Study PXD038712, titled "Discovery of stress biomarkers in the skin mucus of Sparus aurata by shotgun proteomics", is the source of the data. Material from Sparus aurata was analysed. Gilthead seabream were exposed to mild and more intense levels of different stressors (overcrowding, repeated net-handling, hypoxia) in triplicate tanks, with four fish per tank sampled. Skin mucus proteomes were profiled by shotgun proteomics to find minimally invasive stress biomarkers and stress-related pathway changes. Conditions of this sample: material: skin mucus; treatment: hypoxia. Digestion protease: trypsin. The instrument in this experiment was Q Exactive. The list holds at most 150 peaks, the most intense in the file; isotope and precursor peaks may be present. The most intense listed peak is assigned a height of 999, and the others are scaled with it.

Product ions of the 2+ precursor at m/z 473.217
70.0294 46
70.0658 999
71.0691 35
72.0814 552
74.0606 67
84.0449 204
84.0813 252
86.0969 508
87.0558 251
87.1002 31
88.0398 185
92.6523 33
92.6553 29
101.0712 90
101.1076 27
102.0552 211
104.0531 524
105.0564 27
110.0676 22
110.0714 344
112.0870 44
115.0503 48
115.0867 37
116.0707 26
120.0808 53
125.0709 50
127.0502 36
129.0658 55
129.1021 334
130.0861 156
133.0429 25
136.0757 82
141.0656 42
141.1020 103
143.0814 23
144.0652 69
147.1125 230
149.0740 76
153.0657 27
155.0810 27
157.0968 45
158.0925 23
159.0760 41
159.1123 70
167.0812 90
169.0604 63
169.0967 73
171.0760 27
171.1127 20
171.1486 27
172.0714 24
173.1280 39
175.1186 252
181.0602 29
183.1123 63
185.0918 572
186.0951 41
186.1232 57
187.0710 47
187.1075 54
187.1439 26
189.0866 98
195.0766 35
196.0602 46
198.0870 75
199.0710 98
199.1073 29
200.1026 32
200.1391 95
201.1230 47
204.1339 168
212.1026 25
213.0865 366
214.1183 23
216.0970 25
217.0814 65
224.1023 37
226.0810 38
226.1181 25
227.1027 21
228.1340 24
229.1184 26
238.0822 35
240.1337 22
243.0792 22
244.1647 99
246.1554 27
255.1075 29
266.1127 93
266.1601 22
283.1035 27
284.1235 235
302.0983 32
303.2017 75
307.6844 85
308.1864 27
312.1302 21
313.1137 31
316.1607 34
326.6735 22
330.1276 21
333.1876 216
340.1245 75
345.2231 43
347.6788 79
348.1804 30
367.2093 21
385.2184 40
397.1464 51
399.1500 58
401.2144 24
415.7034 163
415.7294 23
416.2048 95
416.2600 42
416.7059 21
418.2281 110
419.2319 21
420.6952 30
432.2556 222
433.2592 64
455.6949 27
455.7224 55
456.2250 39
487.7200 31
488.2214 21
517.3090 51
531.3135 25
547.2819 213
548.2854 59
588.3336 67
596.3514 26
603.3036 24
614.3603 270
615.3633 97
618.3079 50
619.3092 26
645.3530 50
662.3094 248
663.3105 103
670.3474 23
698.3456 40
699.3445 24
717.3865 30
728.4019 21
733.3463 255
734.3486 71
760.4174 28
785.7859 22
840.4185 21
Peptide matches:
  DPADDVSAR (confident, 99%)
Theoretical neutral mass: 944.4199 Da
Bond coverage: 8 of 8
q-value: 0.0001
Measured neutral mass: 944.419 Da
Stretches of unproven order: none
Marked peaks:
imm P 70.0658
imm P 13C 71.0691
imm V 72.0814
a1 88.0398
imm R-NH3 112.0870
y1-NH3 158.0925
y1 175.1186
a2 185.0918
a2 13C 186.0951
b2-H2O 195.0766
b2 213.0865
y2 246.1554
b3-H2O 266.1127
b3 284.1235
int ADD 302.0983
y3-NH3 316.1607
int DDV 330.1276
y3 333.1876
b4 399.1500
y8²⁺ 415.7034
y8²⁺ 13C 416.2048
y8²⁺ 13C2 416.7059
y4 432.2556
y4 13C 433.2592
y5 547.2819
y5 13C 548.2854
y6 662.3094
y6 13C 663.3105
y7 733.3463
y7 13C 734.3486